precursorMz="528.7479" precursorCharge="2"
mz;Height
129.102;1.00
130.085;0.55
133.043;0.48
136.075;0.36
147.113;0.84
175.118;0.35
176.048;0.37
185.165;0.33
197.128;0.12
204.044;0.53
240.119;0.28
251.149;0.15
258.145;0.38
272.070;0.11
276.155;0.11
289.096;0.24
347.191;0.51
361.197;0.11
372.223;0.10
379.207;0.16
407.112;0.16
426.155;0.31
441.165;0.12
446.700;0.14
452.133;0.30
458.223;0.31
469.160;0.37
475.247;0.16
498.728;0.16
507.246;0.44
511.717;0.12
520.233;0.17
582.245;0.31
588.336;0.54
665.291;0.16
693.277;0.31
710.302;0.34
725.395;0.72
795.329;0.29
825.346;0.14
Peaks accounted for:
- y1+, 147.113
- y2+, 276.155
- y3+, 347.191
- y4+, 475.247
- y5+, 588.336
- y6+, 725.395
- b1+, 204.044
- b3+, 469.160
- b4+, 582.245
- b5+, 710.302
- y1-H2O+, 129.102
- y1-NH3+, 130.085
- y2-H2O+, 258.145
- y4-NH3+, 458.223
- b3-NH3+, 452.133
- b5-NH3+, 693.277
- a1+, 176.048
- a3+, 441.165
- prec-NH3++, 520.233
- internal HL, 251.149
- internal QHL, 379.207
- imm. C(cam), 133.043
Interpretation: (carb)-C(cam)QHLQAEK - 90%
PTMs: carbamylation on the N-terminus and carbamidomethylation on C1
Chemical formula: C42H69N15O15S
Theoretical neutral mass: 1055.4818 Da
Precursor error: -0.5 ppm
Share of listed intensity explained: 69%
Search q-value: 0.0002
Organism: Homo sapiens
Measured neutral mass: 1055.481 Da
Order not fixed by the main ion series: none

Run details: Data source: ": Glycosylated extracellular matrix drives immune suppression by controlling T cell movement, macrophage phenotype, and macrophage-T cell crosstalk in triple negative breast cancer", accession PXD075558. Taxonomy: Homo sapiens. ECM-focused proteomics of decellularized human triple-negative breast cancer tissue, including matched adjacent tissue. Enzyme: trypsin. MS/MS acquired on Q Exactive.